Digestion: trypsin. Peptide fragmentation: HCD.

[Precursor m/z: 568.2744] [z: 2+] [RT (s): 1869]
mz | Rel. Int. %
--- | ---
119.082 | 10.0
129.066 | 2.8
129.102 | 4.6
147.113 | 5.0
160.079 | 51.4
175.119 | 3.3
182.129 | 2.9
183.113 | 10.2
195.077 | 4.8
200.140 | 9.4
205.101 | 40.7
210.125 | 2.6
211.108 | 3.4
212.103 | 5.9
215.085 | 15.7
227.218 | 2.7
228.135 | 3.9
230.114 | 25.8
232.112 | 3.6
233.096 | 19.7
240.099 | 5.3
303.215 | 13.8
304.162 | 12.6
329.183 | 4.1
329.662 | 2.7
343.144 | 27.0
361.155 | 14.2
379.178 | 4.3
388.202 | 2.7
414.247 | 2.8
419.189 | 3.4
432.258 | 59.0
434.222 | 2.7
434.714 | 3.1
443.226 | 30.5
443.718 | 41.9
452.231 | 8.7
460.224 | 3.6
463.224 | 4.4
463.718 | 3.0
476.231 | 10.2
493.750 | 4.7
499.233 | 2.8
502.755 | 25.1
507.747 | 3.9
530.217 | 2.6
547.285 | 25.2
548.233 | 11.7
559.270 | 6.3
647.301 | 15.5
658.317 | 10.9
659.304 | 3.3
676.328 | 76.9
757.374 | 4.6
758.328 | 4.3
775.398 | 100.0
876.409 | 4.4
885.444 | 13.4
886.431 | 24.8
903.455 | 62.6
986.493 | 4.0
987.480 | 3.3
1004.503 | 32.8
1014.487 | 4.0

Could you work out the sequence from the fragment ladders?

The precursor appears at m/z 568.2744 with charge 2+; its neutral mass is 1134.534 Da.

The y series goes from the C-terminus, and its starting value is water plus a proton (19.018):
y1 147.113: +128.095 = K
y2 303.215: +156.102 = R
y3 432.258: +129.043 = E
y4 547.285: +115.027 = D
y5 676.328: +129.043 = E
y6 775.398: +99.070 = V
y7 903.455: +128.057 = Q
y8 1004.503: +101.048 = T
From the last y ion up to MH+: 131.04 = M

Reading from the N-terminal end, the b series starts at a proton (1.007):
b2 233.096: +232.089 = maybe M + T; order not shown
b3 361.155: +128.059 = Q
b4 460.224: +99.069 = V

Record: peptide MTQVEDERK, matched; mass 1134.534 Da, calculated.

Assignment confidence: 0.99
Peak labels:
- y6, 775.398
- y5, 676.328
- y7, 903.455
- y3, 432.258
- y7-NH3²⁺, 443.718
- a2, 205.101
- y8, 1004.503
- y7-H2O²⁺, 443.226
- b3-H2O, 343.144
- internal TQ, 230.114
- y4, 547.285
- y8²⁺, 502.755
- y7-NH3, 886.431
- b2, 233.096
- b2-H2O, 215.085
- b3, 361.155
- y2, 303.215
- y7-H2O, 885.444
- y5-H2O, 658.317
- internal QV-CO, 200.140
- y7²⁺, 452.231
- parent-H2O²⁺, 559.270
- internal TQ-H2O, 212.103
- y1, 147.113
- y8-H2O²⁺, 493.750
- y1-H2O, 129.102
- internal TQV, 329.183
- y8-H2O, 986.493
- internal QV, 228.135
- b4, 460.224
- y5-NH3, 659.304
- y8-NH3, 987.480
- y3-H2O, 414.247
- y5-H2O²⁺, 329.662
- y6²⁺, 388.202